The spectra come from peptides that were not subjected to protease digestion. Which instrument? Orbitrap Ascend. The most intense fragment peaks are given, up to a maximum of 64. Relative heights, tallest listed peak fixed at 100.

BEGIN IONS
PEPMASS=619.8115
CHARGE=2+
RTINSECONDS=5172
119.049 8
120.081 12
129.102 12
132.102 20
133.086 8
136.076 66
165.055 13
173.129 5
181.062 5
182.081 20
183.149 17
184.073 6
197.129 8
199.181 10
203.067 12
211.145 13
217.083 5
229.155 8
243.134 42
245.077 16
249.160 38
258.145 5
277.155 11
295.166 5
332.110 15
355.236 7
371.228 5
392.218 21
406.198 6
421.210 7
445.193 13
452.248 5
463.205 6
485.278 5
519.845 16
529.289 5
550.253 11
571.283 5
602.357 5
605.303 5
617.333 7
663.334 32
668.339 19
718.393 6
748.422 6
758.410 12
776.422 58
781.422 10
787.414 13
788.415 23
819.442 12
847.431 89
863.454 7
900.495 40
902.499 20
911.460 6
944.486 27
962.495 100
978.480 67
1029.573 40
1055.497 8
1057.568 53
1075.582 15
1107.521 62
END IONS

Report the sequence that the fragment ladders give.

Precursor: m/z 619.8115; charge: 2+; neutral mass: 1237.608 Da.

b ladder as read from the N-terminus, with a proton (1.007) as the base:
b2 258.145: +257.138 = possibly E + K, or R + T
b3 421.210: +163.065 = Y
b4 550.253: +129.043 = E
b5 663.334: +113.081 = L/I
b6 776.422: +113.088 = L/I
b7 863.454: +87.032 = S
b8 978.480: +115.026 = D
b9 1107.521: +129.041 = E
Mass difference, last b ion to MH+ minus H2O: 113.08 = L/I

Sequence with mass gaps: {257.138}YELLSDEL. Leu and Ile weigh the same, so both are written L.

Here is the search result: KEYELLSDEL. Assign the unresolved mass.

KE weighs 257.138, for the gap of 257.138.
Whole peptide: calculated 1237.608 Da, measured 1237.608.

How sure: 99%
Ion assignments:
y1: 132.102
Y immonium: 136.076
y2-H2O: 243.134
b2: 258.145
internal SDE: 332.110
internal YEL: 406.198
b3: 421.210
y4-H2O: 445.193
y4: 463.205
b4: 550.253
b5: 663.334
a6: 748.422
b6-H2O: 758.410
b6: 776.422
b7: 863.454
b8: 978.480
b9: 1107.521
Probably mixed in: YLDGRLEPLY/2 at m/z 619.83, with y1 182.081, b2 277.155, y2 295.166, y3 392.218, b5 605.303, b6 718.393, b7 847.431, b8 944.486, y8 962.495, b9 1057.568, y9 1075.582